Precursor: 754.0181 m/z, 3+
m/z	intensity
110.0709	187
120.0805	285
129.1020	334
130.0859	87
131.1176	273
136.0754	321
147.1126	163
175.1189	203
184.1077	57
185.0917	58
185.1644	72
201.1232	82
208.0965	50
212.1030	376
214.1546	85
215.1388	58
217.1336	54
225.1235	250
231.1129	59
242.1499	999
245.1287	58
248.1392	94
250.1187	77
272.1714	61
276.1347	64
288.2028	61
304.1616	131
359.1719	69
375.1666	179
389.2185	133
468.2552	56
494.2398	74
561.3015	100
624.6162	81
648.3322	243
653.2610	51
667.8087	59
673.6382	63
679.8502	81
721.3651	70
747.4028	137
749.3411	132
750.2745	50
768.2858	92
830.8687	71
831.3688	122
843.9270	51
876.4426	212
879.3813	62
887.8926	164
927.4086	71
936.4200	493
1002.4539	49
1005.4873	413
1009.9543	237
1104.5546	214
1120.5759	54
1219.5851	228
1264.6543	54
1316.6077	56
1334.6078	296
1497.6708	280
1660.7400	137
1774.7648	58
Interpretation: no peptide assigned
Measured neutral mass: 2259.032 Da

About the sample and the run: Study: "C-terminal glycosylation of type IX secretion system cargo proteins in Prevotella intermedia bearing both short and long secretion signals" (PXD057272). In terms of species, the sample is from Prevotella intermedia ATCC 25611 = DSM 20706. The protease here was trypsin. The instrument in this experiment was Orbitrap Fusion Lumos.